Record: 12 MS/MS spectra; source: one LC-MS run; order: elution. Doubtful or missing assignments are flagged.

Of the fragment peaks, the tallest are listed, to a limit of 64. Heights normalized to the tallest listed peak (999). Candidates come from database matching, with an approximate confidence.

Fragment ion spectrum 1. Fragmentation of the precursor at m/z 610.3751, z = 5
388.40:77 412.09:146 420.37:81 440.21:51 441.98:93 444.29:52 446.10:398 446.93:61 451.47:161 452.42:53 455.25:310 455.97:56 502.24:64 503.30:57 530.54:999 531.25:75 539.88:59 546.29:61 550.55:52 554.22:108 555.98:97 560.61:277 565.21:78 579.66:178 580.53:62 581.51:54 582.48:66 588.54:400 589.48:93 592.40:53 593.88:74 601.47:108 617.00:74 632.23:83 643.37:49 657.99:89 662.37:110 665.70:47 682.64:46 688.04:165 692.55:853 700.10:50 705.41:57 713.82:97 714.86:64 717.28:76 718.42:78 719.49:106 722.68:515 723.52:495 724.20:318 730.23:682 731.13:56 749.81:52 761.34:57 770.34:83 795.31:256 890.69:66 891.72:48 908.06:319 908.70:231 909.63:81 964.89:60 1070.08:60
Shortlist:
1) (+304.21)-DGK(+304.21)PLLPEPEEK(+304.21)PK(+304.21)PR selected as M+1: 95%
Theoretical neutral mass: 3045.8333 Da
Bond coverage: 4 of 15
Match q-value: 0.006
Source protein: Calpastatin (CAST, P20810)
Position in protein: 348-363
Precursor neutral mass: 3046.839 Da (M+1 peak)
Explained peaks: {"y8++": 795.31, "y8+++": 530.54, "y13+++": 713.82, "b1+": 420.37, "b3++": 455.25, "b5++": 560.61, "b8++": 730.23}

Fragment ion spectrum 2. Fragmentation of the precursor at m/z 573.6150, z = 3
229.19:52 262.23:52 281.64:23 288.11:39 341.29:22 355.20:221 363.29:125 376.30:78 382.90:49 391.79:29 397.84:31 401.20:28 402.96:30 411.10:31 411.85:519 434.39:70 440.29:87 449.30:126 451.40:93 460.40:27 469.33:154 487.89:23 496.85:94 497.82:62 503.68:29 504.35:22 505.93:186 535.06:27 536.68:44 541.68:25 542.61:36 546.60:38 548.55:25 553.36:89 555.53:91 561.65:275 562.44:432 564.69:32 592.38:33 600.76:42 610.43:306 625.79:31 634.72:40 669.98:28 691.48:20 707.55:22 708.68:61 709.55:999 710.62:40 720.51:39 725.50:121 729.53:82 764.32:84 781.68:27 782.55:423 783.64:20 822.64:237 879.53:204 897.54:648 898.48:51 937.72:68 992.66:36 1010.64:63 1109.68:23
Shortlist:
1) (+304.21)-EQFLDGDGW(+3.99)TSR: 90%
Theoretical neutral mass: 1717.8232 Da
Mass error: -0.0 ppm
Bond coverage: 9 of 11
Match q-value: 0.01
Source protein: Calreticulin (CALR, P27797)
Position in protein: 25-36
Precursor neutral mass: 1717.823 Da
Explained peaks: {"y2+": 262.23, "y4+": 553.36, "y5+": 610.43, "y6+": 725.50, "y7+": 782.55, "y7++": 391.79, "y8+": 897.54, "y8++": 449.30, "y9+": 1010.64, "y9++": 505.93, "b1+": 434.39, "b2+": 562.44, "b3+": 709.55, "b4+": 822.64, "b4++": 411.85, "b5+": 937.72, "b5++": 469.33, "b7+": 1109.68, "b7++": 555.53, "b10++": 729.53, "y8-H2O+": 879.53, "y8-H2O++": 440.29, "y9-H2O++": 496.85, "b3-H2O+": 691.48, "b9-H2O++": 669.98, "b10-H2O++": 720.51, "y3+ or y6++": 363.29, "b3+ isotope": 710.62, "y7+ isotope": 783.64, "y8+ isotope": 898.48}

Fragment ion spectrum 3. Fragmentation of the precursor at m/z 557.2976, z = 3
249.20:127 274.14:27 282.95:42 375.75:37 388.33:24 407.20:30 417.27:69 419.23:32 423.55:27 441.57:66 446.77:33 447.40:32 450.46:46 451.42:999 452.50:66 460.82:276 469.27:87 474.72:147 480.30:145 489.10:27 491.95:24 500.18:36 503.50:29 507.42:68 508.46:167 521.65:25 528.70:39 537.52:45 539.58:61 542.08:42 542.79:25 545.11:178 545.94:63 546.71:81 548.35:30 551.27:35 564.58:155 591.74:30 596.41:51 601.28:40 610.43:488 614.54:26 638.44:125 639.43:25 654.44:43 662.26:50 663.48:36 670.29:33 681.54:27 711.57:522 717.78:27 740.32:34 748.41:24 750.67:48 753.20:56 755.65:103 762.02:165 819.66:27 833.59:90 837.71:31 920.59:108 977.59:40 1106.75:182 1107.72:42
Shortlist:
1) (+304.21)-SM(+15.99)MYSGELK(+304.21): 85%
Theoretical neutral mass: 1668.8712 Da
Mass error: -0.1 ppm
Bond coverage: 6 of 8
Precursor neutral mass: 1668.871 Da
Explained peaks: {"y1+": 451.42, "y2+": 564.58, "y4+": 750.67, "y5+": 837.71, "b2+": 539.58, "b4+": 833.59, "b5+": 920.59, "b5++": 460.82, "b6+": 977.59, "b7+": 1106.75, "b8++": 610.43, "y2-H2O+": 546.71, "b6-H2O++": 480.30, "b7-H2O++": 545.11, "y1+ isotope": 452.50, "b7+ isotope": 1107.72}

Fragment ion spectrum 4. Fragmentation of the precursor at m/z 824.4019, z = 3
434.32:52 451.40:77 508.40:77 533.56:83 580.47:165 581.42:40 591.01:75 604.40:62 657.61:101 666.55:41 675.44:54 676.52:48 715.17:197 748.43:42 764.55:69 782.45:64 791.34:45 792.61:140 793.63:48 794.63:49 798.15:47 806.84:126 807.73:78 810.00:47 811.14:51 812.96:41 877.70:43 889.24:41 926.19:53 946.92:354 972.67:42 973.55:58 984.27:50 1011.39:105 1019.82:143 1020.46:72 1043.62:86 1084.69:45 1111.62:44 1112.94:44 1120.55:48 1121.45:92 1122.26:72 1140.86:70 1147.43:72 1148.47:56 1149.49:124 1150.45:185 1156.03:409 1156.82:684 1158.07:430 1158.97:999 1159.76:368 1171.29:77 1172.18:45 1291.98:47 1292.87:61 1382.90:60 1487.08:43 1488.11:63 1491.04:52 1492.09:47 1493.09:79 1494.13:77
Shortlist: none found
Precursor neutral mass: 2470.184 Da

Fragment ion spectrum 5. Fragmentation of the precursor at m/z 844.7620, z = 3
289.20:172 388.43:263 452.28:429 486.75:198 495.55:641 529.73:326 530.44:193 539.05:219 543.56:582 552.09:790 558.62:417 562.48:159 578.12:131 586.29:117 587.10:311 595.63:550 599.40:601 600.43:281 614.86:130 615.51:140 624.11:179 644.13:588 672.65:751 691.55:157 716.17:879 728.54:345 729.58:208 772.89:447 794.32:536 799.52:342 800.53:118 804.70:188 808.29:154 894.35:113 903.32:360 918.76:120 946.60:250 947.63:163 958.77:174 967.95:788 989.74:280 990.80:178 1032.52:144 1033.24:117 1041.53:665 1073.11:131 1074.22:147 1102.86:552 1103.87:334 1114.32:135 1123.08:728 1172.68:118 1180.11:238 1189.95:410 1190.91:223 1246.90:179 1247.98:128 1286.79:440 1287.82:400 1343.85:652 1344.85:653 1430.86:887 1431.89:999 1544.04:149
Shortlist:
1) K(+304.21)EELNAISGPNEFAEFYNR: 95%
Theoretical neutral mass: 2531.2617 Da
Mass error: +1.0 ppm
Bond coverage: 14 of 18
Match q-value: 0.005
Source protein: Splicing factor 3A subunit 3 (SF3A3, Q12874)
Position in protein: 69-87
Precursor neutral mass: 2531.264 Da
Explained peaks: {"y2+": 289.20, "y3+": 452.28, "y4+": 599.40, "y5+": 728.54, "y6+": 799.52, "y7+": 946.60, "y10+": 1286.79, "y10++": 644.13, "y12+": 1430.86, "y12++": 716.17, "y13+": 1544.04, "y14++": 808.29, "b2+": 562.48, "b3+": 691.55, "b4+": 804.70, "b5+": 918.76, "b6+": 989.74, "b6++": 495.55, "b7+": 1102.86, "b7++": 552.09, "b8+": 1189.95, "b9+": 1246.90, "b9++": 624.11, "b12++": 794.32, "b14++": 903.32, "b15++": 967.95, "b16++": 1041.53, "b14-H2O++": 894.35, "b15-H2O++": 958.77, "y9++ or b8++": 595.63, "y11++ or b10++": 672.65, "y9-NH3+ or b8-NH3+": 1172.68, "y11+ or b10+": 1343.85, "y4+ isotope": 600.43, "y6+ isotope": 800.53, "y7+ isotope": 947.63, "b6+ isotope": 990.80, "b7+ isotope": 1103.87, "b8+ isotope": 1190.91, "b9+ isotope": 1247.98, "y10+ isotope": 1287.82}

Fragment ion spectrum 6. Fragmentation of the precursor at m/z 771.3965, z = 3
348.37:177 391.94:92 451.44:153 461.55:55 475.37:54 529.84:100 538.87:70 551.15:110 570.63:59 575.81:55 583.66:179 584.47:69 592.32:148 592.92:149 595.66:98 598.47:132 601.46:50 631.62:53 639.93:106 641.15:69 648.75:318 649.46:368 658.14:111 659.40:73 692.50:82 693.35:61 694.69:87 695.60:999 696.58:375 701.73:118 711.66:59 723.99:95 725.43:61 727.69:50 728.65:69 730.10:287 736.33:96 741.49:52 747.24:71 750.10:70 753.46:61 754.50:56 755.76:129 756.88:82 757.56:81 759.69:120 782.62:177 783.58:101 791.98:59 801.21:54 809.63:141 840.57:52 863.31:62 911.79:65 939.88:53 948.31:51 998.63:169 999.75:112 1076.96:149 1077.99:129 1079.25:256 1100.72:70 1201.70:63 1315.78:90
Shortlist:
1) (+304.21)-GISC(+57.02)M(+31.99)NTTLSESPFK(+304.21): 75%
Precursor neutral mass: 2311.168 Da
Explained peaks: {"y1+": 451.44, "y2+": 598.47, "y3+": 695.60, "y3++": 348.37, "y4+": 782.62, "y4++": 391.94, "y6+": 998.63, "b2+": 475.37, "b7+": 1100.72, "b7++": 551.15, "b8+": 1201.70, "b8++": 601.46, "b9++": 658.14, "b10++": 701.73, "b12++": 809.63, "b8-H2O++": 592.32, "b10-H2O++": 692.50, "y9-H2O++ or b9-H2O++": 648.75, "y3+ isotope": 696.58, "y4+ isotope": 783.58, "y6+ isotope": 999.75}

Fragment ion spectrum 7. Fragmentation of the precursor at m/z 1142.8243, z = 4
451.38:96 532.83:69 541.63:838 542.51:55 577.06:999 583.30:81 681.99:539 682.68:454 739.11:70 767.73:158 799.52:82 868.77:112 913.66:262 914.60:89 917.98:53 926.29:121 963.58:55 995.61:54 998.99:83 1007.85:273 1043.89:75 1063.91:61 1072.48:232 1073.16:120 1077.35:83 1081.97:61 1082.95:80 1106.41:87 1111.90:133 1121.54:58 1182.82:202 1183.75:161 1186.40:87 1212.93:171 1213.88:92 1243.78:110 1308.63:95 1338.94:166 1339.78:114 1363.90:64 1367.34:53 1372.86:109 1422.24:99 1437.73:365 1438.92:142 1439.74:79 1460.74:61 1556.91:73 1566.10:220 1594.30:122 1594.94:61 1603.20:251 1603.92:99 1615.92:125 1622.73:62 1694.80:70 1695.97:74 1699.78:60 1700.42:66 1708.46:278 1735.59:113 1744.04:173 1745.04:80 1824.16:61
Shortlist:
1) (+304.21)-YMAENPTAGVVQEEEEDNLEYDSDGN(+0.98)PIAPTK(+304.21)K(+304.21) selected as M+1: 50%
2) (+304.21)-YMAENPTAGVVQEEEEDN(+0.98)LEYDSDGNPIAPTK(+304.21)K(+304.21) selected as M+1: 25%
3) (+304.21)-YMAENPTAGVVQEEEEDNLEYDSDGNPIAPTK(+304.21)K(+304.21) selected as M+2: 15%
Source protein: ATP-dependent RNA helicase DDX42 (DDX42, Q86XP3)
Position in protein: 163-195
Precursor neutral mass: 4567.268 Da (M+1 peak)
Explained peaks, taking the likeliest candidate: {"y1+": 451.38, "y4+": 1081.97, "y4++": 541.63, "y5++": 577.06, "y7++": 681.99, "y16++": 1186.40, "y17++": 1243.78, "y18++": 1308.63, "y19++": 1372.86, "b4+": 799.52, "b5+": 913.66, "b7+": 1111.90, "b8+": 1182.82, "b10+": 1338.94, "b14+": 1824.16, "b19++": 1212.93, "b28++": 1708.46, "b29++": 1744.04, "y4-H2O+": 1063.91, "y19-H2O++": 1363.90, "y22-H2O++": 1556.91, "b26-H2O++": 1594.30, "b12+ or y22++": 1566.10, "b5+ isotope": 914.60, "b8+ isotope": 1183.75, "b10+ isotope": 1339.78}

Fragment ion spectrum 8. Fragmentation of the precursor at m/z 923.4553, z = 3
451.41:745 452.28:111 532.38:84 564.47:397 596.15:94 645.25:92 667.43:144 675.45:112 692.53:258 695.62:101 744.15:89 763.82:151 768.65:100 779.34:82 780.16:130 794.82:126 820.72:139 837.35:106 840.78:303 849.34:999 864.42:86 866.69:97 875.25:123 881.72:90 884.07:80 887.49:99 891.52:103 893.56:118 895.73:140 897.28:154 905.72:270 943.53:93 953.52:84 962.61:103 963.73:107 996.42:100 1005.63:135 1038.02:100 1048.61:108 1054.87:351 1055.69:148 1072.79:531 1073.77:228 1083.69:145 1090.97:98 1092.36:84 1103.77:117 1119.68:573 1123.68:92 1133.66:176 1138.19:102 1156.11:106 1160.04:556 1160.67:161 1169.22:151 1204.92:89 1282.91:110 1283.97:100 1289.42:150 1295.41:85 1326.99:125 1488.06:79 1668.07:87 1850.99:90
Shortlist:
1) GFEVVYM(+15.99)TEPIDEYC(+57.02)VQQLK(+304.21): 99%
Theoretical neutral mass: 2767.3409 Da
Mass error: +1.1 ppm
Bond coverage: 10 of 19
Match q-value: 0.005
Precursor neutral mass: 2767.344 Da
Explained peaks: {"y1+": 451.41, "y2+": 564.47, "y3+": 692.53, "y4+": 820.72, "y9++": 744.15, "y11++": 849.34, "y18++": 1282.91, "b5+": 532.38, "b8+": 943.53, "b9+": 1072.79, "b13++": 763.82, "y3-NH3+": 675.45, "a6+": 667.43, "y1+ isotope": 452.28, "b9+ isotope": 1073.77}

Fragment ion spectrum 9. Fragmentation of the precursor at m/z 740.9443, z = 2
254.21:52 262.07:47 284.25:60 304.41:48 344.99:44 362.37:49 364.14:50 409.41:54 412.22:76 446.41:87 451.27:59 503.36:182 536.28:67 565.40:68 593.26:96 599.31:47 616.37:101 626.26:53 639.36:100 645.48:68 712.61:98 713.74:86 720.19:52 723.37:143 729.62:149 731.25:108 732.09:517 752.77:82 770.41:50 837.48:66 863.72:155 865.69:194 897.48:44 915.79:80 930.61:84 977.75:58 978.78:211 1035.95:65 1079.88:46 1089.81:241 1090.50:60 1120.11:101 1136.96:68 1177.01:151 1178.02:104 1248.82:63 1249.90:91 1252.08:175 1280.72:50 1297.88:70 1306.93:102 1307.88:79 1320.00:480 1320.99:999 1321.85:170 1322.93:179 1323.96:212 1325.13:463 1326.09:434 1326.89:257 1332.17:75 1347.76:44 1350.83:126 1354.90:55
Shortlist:
1) (+304.21)-SW(+3.99)GLILGTLGR: 90%
Theoretical neutral mass: 1479.8734 Da
Mass error: +0.4 ppm
Bond coverage: 8 of 10
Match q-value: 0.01
Source protein: 2-(3-amino-3-carboxypropyl)histidine synthase subunit 1 (DPH1, Q9BZG8)
Position in protein: 284-294
Precursor neutral mass: 1479.874 Da
Explained peaks: {"y4+": 446.41, "y5+": 503.36, "y6+": 616.37, "y7+": 729.62, "y10+": 1089.81, "b3+": 639.36, "b5+": 865.69, "b6+": 978.78, "b9+": 1249.90, "b10+": 1306.93, "y7-NH3+": 712.61, "b2-NH3+": 565.40, "parent-H2O++": 732.09, "b10+ isotope": 1307.88}

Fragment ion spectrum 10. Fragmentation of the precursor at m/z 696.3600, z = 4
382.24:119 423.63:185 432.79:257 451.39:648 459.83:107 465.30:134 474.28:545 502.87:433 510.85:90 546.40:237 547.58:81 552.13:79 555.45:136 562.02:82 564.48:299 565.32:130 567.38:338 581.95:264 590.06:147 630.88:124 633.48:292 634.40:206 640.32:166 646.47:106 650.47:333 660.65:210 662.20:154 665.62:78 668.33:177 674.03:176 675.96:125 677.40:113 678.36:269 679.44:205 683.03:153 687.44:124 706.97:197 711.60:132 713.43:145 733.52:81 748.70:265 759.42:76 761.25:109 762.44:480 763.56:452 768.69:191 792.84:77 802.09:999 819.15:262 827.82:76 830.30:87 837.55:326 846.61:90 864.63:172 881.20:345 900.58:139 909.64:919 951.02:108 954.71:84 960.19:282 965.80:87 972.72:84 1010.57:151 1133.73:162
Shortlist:
1) (+304.21)-SEEITTGSAW(+3.99)FSFLESHNK(+304.21): 90%
Theoretical neutral mass: 2781.4107 Da
Mass error: +0.1 ppm
Bond coverage: 11 of 18
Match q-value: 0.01
Source protein: Astrocytic phosphoprotein PEA-15 (PEA15, Q15121)
Position in protein: 36-54
Precursor neutral mass: 2781.411 Da
Explained peaks: {"y1+": 451.39, "y7++": 590.06, "y9++": 706.97, "y10++": 802.09, "y11++": 837.55, "y12++": 881.20, "y13++": 909.64, "y14++": 960.19, "y15++": 1010.57, "b3+": 650.47, "b5+": 864.63, "b6+": 965.80, "b11++": 759.42, "b5-H2O+": 846.61, "y5-H2O+ or y13-H2O++": 900.58}

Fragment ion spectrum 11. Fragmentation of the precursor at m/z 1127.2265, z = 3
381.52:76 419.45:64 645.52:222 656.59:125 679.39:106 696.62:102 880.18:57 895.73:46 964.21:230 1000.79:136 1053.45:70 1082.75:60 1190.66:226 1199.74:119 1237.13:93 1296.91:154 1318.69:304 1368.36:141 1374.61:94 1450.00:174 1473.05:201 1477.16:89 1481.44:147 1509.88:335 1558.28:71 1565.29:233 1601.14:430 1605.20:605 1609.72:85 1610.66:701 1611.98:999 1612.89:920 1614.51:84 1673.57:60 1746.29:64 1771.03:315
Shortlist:
1) (+304.21)-GGPEVQQVPAGERPLWFIC(+57.02)SGMGTQW(+31.99)R: 30%
Precursor neutral mass: 3378.658 Da
Explained peaks: {"y5+": 679.39, "y11+": 1374.61, "y14+": 1771.03, "y15++": 964.21, "y20++": 1190.66, "y22++": 1318.69, "y23++": 1368.36, "y25++": 1481.44, "y26++": 1509.88, "b2+": 419.45, "b4+": 645.52, "b7+": 1000.79, "b8-NH3+": 1082.75, "a11+": 1296.91}

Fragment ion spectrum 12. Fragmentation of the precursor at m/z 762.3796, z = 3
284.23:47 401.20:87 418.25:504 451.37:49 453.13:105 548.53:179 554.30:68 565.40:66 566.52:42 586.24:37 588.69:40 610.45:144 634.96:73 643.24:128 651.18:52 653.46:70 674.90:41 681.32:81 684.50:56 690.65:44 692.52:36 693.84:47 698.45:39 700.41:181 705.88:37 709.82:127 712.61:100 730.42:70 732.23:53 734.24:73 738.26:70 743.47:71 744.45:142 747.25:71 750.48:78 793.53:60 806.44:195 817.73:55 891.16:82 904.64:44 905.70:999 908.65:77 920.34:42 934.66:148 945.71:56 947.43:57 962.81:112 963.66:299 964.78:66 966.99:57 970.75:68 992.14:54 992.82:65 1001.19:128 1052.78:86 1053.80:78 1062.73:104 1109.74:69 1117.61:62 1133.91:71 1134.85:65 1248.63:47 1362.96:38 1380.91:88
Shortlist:
1) (+304.21)-FSAPVVPSSFN(+0.98)FGGPAPGMN: 85%
Theoretical neutral mass: 2284.1159 Da
Mass error: +0.5 ppm
Bond coverage: 8 of 19
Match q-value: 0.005
Source protein: Importin-7 (IPO7, O95373)
Position in protein: 1019-1038
Precursor neutral mass: 2284.117 Da
Explained peaks: {"y4+": 418.25, "y6+": 586.24, "y7+": 643.24, "y8+": 700.41, "y11+": 1109.74, "y14+": 1380.91, "b3+": 610.45, "b5+": 806.44, "b6+": 905.70, "b12++": 793.53, "b16++": 934.66, "y4-NH3+": 401.20, "b10-H2O++": 653.46}

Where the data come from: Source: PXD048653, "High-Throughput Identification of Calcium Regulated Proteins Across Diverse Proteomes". Taxonomy: Homo sapiens. Proteome integral solubility alteration (PISA) thermal stability assays were used to find proteins whose thermostability changes with calcium, across human cell lysate, yeast lysate and mouse mitochondria. In these runs, HEK293T lysates treated with EGTA, calcium, magnesium or calcium plus magnesium were heated over a 42-62 °C gradient, and the soluble fractions were TMTpro-multiplexed and fractionated. Sample details: strain: HEK293T; material: cell lysate, soluble fraction after heating; treatment: thermal gradient 42-62 °C (PISA). The digesting enzyme was trypsin. Run on Orbitrap Eclipse, fragmented with CID. Fragments were measured at unit resolution, so match them within 0.5 m/z.